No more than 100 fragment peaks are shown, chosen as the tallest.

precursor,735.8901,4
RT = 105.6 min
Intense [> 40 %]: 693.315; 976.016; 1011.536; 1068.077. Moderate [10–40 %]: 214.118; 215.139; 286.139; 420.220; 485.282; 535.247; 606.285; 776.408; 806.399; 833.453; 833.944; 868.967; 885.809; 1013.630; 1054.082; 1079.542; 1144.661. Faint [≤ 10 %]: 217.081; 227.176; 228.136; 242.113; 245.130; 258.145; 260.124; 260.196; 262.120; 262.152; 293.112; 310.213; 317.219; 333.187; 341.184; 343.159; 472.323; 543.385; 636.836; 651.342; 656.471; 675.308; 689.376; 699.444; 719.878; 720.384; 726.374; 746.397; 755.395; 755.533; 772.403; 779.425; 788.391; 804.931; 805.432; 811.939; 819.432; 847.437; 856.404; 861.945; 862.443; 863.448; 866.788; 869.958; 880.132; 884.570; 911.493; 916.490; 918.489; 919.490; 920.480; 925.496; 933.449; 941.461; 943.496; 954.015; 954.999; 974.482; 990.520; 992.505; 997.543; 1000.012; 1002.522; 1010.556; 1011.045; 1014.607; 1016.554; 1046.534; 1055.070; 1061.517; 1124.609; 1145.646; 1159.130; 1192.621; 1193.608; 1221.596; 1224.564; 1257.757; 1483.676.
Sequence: DGLGGLPDIVRDRVTSAVEALLSADSASR - very strong
Explained intensity: 52%
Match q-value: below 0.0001
Species: Homo sapiens
Neutral mass: 2939.531 Da
Order not shown by the fragments: D1-L3, G5-V10, R11-V18, S28-R29
Annotation:
- 227.176: int(LL)
- 228.136: int(GLG)
- 258.145: a3
- 262.152: y2
- 286.139: b3
- 333.187: y3
- 343.159: b4
- 420.220: y4
- 535.247: y5
- 606.285: y6
- 675.308: y7-H2O
- 693.315: y7
- 788.391: y8-H2O
- 806.399: y8
- 866.788: y25+++
- 885.809: y26+++
- 911.493: b18++
- 919.490: y9
- 976.016: b19++
- 990.520: y10
- 1002.522: y19++
- 1011.536: b20++
- 1068.077: b21++
- 1124.609: b22++
- 1159.130: b23-H2O++
Probable second peptide in the scan: STAISLFYELSENDLNFIK, charge 3, m/z 735.37; its peaks: b3 260.124, y2 260.196, y8 992.505, y9 1079.542, y10 1192.621

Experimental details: The biological material was derived from Homo sapiens. Proteolysis: trypsin. MS instrument: Q Exactive HF-X | fragmentation: HCD.